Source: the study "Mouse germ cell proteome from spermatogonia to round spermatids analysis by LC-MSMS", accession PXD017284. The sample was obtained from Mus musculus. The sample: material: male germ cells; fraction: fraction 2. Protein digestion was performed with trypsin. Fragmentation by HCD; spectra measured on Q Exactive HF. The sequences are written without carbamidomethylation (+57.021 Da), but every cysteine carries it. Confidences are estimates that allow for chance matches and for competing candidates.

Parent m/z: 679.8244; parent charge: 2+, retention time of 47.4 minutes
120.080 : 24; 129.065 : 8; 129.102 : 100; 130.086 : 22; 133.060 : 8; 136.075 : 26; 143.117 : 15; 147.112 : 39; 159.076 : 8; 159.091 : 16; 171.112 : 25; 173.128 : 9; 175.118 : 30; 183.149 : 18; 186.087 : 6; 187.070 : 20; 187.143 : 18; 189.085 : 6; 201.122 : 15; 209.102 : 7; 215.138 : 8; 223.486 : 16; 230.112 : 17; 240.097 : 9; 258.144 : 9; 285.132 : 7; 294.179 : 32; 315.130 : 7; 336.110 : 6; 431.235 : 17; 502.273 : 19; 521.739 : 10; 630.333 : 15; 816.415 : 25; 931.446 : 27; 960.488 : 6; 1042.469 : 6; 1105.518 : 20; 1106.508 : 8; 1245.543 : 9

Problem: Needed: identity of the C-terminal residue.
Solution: Lysine [K].

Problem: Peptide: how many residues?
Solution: Its length is 11 residues.

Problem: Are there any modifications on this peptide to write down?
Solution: The answer is no.

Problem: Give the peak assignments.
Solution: 147.112 (y1) | 294.179 (y2) | 431.235 (y3) | 502.273 (y4) | 630.333 (y5) | 816.415 (y6) | 931.446 (y7) | 171.112 (b2) | 129.102 (y1-H2O) | 130.086 (y1-NH3) | 1042.469 (y8-NH3) | 521.739 (y8-NH3 2+) | 143.117 (a2) | 159.076 (int GE-CO) | 187.070 (int GE) | 209.102 (int AH) | 285.132 (int HF) | 315.130 (int GEQ) | 120.080 (imm F) | 159.091 (imm W)

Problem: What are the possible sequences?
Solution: {"LGEQDWQAHFK": "99%"}

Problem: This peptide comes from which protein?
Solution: Zinc finger protein basonuclin-2 (Bnc2, Q8BMQ3), residues 21 to 31.

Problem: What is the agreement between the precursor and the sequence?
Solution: Since the calculated m/z is 679.8280, the error works out to -5.3 ppm.

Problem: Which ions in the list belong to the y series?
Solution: y1, y2, y3, y4, y5, y6 and y7.

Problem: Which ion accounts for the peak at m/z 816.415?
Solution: The ion at m/z 816.415 is y6, corresponding to the last 6 residues (WQAHFK), charge 1+.